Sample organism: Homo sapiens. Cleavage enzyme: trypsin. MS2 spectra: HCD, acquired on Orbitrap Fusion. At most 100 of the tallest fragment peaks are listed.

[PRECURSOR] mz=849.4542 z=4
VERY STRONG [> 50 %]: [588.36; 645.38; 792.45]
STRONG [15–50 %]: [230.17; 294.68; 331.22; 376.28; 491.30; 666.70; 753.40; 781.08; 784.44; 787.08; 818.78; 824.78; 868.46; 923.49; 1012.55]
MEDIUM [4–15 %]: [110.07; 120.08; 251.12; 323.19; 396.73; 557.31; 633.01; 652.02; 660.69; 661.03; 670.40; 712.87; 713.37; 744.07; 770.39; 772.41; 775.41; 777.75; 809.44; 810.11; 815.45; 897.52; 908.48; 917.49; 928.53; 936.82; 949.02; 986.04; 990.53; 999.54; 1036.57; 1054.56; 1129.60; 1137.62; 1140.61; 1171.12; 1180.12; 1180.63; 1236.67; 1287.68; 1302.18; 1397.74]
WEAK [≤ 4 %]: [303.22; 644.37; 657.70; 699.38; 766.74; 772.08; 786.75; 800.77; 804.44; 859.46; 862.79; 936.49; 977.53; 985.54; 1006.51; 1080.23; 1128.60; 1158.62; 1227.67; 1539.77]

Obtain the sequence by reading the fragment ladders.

Neutral mass 3393.788 Da (precursor m/z 849.4542, 4+).

y ladder, starting at 19.018 for water plus a proton, read from the C-terminus:
y1 376.28: +357.26 = K(+229.16)
y2 491.30: +115.02 = D
y3 588.36: +97.06 = P
y4 645.38: +57.02 = G
y5 792.45: +147.07 = F
y6 923.49: +131.04 = M
y7 1036.57: +113.08 = L/I
y8 1137.62: +101.05 = T
y10 1397.74: +260.12 = a gap, perhaps L/I + M(+15.99), or P + Y
Whole peptide (MH+) minus the last y ion: 1997.05 = residues left unassigned

b series from the N-terminal end, starting value H+ (1.007):
b1 331.22: +330.21 = T with the terminal +229.16
b3 557.31: +226.09 = a gap, perhaps E + P
b4 670.40: +113.09 = L/I
b5 784.44: +114.04 = N
b6 897.52: +113.08 = L/I
b7 1012.55: +115.03 = D
b8 1140.61: +128.06 = Q
b9 1287.68: +147.07 = F
b11 1539.77: +252.09 = a gap, perhaps D + H

Across the two ladders, b 1539.77 to the complement of y 1397.74: 458.29 = a gap, perhaps K(+229.16) + T

That gives [TMT6plex]-T{226.09}LNLDQF{252.09}{458.29}{260.12}TLMFGPDK[TMT6plex]; these steps do not settle the rest. I and L are not distinguished.

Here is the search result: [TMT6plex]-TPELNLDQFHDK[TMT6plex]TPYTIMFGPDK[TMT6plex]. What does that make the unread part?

PE accounts for the 226.09 gap (calc. 226.095).
HD accounts for the 252.09 gap (calc. 252.086).
K[TMT6plex]T accounts for the 458.29 gap (calc. 458.306).
PY accounts for the 260.12 gap (calc. 260.116).
Peptide mass: 3393.789 Da (calculated).

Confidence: very high, 99%
Peaks accounted for: 110.07 imm(H) | 120.08 imm(F) | 230.17 whole tag | 294.68 y3++ | 303.22 a1+ | 323.19 y4++ | 331.22 b1+ | 376.28 y1+ | 396.73 y5++ | 491.30 y2+ | 557.31 b3+ | 588.36 y3+ | 633.01 b12+++ | 645.38 y4+ | 657.70 y13+++ | 666.70 b13+++ | 670.40 b4+ | 712.87 b10++ | 713.37 b10++ 13C | 753.40 b15+++ | 770.39 b11++ | 784.44 b5+ | 787.08 b16+++ | 792.45 y5+ | 824.78 b17+++ | 868.46 b18+++ | 897.52 b6+ | 917.49 b19+++ | 923.49 y6+ | 928.53 y12++ | 936.49 b20+++ | 936.82 b20+++ 13C | 949.02 b12++ | 977.53 y13-NH3++ | 986.04 y13++ | 990.53 b13-H2O++ | 999.54 b13++ | 1012.55 b7+ | 1036.57 y7+ | 1054.56 y14++ | 1129.60 b15++ | 1137.62 y8+ | 1140.61 b8+ | 1171.12 b16-H2O++ | 1180.12 b16++ | 1180.63 b16++ 13C | 1227.67 b17-H2O++ | 1236.67 b17++ | 1287.68 b9+ | 1302.18 b18++ | 1397.74 y10+ | 1539.77 b11+